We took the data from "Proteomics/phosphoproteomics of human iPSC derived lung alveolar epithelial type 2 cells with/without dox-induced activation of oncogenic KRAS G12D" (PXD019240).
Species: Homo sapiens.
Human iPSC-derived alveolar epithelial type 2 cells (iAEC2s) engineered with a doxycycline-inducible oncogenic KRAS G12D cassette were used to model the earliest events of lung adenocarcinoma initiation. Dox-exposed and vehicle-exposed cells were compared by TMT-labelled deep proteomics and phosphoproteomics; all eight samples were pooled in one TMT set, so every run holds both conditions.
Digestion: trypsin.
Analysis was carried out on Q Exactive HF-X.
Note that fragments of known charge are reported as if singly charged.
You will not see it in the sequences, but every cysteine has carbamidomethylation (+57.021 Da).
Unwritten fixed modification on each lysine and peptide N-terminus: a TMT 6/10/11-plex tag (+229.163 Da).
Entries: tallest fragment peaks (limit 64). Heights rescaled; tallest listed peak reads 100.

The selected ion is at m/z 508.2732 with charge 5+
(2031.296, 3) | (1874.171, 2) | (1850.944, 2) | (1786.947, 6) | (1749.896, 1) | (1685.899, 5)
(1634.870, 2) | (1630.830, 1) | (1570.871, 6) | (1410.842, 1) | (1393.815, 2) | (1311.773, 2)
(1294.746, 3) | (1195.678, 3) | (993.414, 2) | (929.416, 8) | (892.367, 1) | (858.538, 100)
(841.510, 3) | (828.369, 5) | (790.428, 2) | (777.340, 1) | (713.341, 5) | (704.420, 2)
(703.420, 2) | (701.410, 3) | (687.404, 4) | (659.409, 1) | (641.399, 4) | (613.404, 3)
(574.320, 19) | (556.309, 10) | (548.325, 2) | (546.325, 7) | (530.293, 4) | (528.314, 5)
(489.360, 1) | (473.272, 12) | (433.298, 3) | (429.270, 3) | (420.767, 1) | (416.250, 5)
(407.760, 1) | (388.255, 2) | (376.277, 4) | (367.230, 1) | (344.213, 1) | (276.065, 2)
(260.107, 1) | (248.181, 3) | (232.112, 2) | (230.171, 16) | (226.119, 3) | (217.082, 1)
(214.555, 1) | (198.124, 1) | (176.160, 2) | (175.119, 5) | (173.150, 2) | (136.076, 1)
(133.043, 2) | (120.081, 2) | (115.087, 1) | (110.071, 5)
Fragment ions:
Imm-C(cam): 133.043
y1: 175.119
PQ-CO internal: 198.124
TD internal: 217.082
PQ internal: 226.119
tag ion: 230.171
CV-CO internal: 232.112
CV internal: 260.107
DC internal: 276.065
a1: 388.255
b1: 416.250
y5-H2O²⁺: 420.767
b2: 473.272
a3: 546.325
b3-H2O: 556.309
b3: 574.320
a4: 659.409
b4: 687.404
y5-NH3: 841.510
y5: 858.538
y9-CH4SO: 1311.773
y10-CH4SO: 1410.842
y11-CH4SO: 1570.871
y11: 1634.870
y12-CH4SO: 1685.899
y12: 1749.896
y13-CH4SO: 1786.947
y13: 1850.944
Assignment: WGTLTDCVVM[Oxidation]RDPQTKR (99%)
Mods: oxidation on M10
Calculated monoisotopic mass: 2536.3296 Da
Precursor error: +0.0 ppm
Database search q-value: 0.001
Source protein: Heterogeneous nuclear ribonucleoprotein A3 (HNRNPA3, P51991)
Organism: Homo sapiens
Measured neutral mass: 2536.330 Da
Order not shown by the fragments: C7-D12, P13-K16